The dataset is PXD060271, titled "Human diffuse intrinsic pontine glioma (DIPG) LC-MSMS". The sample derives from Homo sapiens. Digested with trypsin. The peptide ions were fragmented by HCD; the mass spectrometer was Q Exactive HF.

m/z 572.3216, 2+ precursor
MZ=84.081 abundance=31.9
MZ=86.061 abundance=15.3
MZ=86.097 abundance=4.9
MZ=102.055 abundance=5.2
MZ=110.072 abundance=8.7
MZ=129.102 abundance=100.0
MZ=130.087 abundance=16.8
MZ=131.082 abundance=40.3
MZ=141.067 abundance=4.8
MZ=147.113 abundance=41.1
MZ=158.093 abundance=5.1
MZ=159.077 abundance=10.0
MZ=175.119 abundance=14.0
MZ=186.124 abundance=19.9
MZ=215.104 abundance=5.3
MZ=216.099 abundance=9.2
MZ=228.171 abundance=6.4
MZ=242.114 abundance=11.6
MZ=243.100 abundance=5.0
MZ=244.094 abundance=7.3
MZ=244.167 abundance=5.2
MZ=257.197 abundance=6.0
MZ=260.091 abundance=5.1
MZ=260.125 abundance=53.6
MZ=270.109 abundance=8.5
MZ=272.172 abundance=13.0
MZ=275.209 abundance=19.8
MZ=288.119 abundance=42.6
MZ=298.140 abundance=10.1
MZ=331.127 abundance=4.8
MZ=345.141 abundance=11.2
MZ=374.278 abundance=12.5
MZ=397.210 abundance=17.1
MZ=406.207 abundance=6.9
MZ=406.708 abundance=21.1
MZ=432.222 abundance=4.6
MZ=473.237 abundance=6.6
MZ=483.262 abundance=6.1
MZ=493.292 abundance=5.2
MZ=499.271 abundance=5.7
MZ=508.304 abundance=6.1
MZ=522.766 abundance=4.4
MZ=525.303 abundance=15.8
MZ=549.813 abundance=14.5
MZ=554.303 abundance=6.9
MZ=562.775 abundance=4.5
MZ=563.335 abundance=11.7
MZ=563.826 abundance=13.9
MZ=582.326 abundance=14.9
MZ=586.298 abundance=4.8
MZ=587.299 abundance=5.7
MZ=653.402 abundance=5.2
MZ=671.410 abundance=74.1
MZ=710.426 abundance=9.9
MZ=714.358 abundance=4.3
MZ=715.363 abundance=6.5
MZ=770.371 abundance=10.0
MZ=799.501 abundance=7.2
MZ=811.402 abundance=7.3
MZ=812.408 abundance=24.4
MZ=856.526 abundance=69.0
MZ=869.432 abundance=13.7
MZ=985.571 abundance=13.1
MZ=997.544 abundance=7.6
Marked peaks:
mz,ion
84.08,imm K-NH3
102.06,imm E
129.10,y1-H2O+
130.09,y1-NH3+
131.08,a1+
147.11,y1+
159.08,b1+
186.12,int GK
228.17,int VK
257.20,y2-H2O+
260.13,a2+
270.11,b2-H2O+
275.21,y2+
288.12,b2+
298.14,int PAE
345.14,b3+
374.28,y3+
397.21,int PAEV
473.24,b4+
493.29,y9++
499.27,b9++
525.30,int PAEVK
653.40,y6-H2O+
671.41,y6+
770.37,b7+
799.50,y7+
856.53,y8+
869.43,b8+
985.57,y9+
997.54,b9+
Sequences that fit: {"[+57.0215]-TEGKPAEVKK": "85%"}
Modified residues: carbamidomethylation on the N-terminus | Monoisotopic mass: 1142.6295 Da | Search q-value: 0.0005 | Organism: Homo sapiens